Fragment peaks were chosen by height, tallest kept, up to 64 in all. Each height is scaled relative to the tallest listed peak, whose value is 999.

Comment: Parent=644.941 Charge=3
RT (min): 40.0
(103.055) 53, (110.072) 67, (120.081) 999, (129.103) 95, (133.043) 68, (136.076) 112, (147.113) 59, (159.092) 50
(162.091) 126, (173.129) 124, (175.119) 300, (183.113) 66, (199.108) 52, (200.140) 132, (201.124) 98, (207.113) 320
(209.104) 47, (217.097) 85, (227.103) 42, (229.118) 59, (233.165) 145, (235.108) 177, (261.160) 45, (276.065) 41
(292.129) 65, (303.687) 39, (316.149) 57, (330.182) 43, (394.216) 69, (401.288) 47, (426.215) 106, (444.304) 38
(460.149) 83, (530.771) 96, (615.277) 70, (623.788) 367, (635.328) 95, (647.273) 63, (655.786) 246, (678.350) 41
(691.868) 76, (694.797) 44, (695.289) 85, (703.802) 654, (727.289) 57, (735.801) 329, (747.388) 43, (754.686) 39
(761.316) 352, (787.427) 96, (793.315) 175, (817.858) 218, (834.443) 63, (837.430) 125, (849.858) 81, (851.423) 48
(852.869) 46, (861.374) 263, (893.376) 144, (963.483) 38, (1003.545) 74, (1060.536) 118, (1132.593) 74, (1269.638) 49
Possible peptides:
- FSLDC(+57.02)PSC(+57.02)DMM(+15.99)ELRR (confidence 0.50)
- FSLDC(+57.02)PSC(+57.02)DM(+15.99)MELRR (confidence 0.45)
Localization is not certain.
Protein's organism: Homo sapiens
Peak identities (top candidate):
175.119 → y1
444.304 → y3
851.423 → y6
426.215 → y6^2+
655.786 → y10^2+
735.801 → y11^2+
793.315 → y12^2+
849.858 → y13^2+
893.376 → y14^2+
235.108 → b2
787.427 → y6-CH4SO
394.216 → y6-CH4SO^2+
623.788 → y10-CH4SO^2+
647.273 → y10-NH3^2+
703.802 → y11-CH4SO^2+
727.289 → y11-NH3^2+
761.316 → y12-CH4SO^2+
817.858 → y13-CH4SO^2+
861.374 → y14-CH4SO^2+
217.097 → b2-H2O
330.182 → b3-H2O
207.113 → a2
316.149 → internal-SLD
460.149 → internal-DC(+57.02)PS
120.081 → immonium F
133.043 → immonium C(cam)

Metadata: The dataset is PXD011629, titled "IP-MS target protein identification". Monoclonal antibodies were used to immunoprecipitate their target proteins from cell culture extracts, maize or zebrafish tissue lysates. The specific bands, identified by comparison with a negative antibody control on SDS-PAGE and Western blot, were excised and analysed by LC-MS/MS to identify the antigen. Antibody cross-linked to CNBr-activated Sepharose 4B, pull-down from membrane or nuclear extracts; target band excised from Coomassie-stained SDS-PAGE, in-gel digested; LC-MS/MS on Q Exactive or LTQ Orbitrap Velos. Sample details: material: SDS-PAGE gel band of immunoprecipitate; treatment: immunoprecipitation with monoclonal antibody; extract: antibody pull-down, in-gel digest. Digested with trypsin. Fragmentation was carried out by HCD.